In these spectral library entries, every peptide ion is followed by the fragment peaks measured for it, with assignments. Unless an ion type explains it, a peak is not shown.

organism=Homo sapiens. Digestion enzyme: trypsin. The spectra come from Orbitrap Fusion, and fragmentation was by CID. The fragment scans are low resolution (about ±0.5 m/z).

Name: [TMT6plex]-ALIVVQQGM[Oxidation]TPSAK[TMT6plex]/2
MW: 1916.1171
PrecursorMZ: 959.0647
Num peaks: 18
376.4 16 y1
414.4 15 b2
447.3 22 y2
527.4 42 b3
626.5 43 b4
631.2 100 y4
725.7 80 b5
732.5 26 y5
853.6 38 b6
919.5 14 y7-NH3
950.1 53 precursor-H2O++
981.7 26 b7
982.7 12 b7 iso1
1185.9 11 b9
1192.7 39 y9
1286.8 35 b10
1291.8 30 y10
1541.9 24 b13
Estimated probability: 0.99

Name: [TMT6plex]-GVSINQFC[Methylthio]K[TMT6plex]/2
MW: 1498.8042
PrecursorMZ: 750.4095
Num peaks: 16
287.4 29 b1
358.3 27 a2 or y1-H2O
376.3 65 y1
386.3 21 b2
473.4 33 b3
525.2 16 y2
586.4 24 b4
672.4 68 y3
700.5 37 b5
741.2 100 precursor-H2O++
800.4 26 y4
828.6 28 b6
914.6 53 y5
1027.7 28 y6
1114.5 61 y7
1124.5 29 b8
Estimated probability: 0.99

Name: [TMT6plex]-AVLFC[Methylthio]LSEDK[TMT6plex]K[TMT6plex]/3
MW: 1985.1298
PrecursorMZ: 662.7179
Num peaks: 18
301.2 18 b1
367.1 100 y2++
376.2 14 y1
400.3 18 b2
424.7 26 y3++
513.3 22 b3
533.0 12 y5++
589.5 7 y6++
656.8 26 precursor-H2O+++
737.4 23 y8++
793.8 40 y9++
805.9 10 b10++
809.4 11 b5
843.5 32 y10++
922.4 12 b6
1138.6 8 b8
1253.6 35 b9
1254.7 12 b9 iso1
Estimated probability: 0.99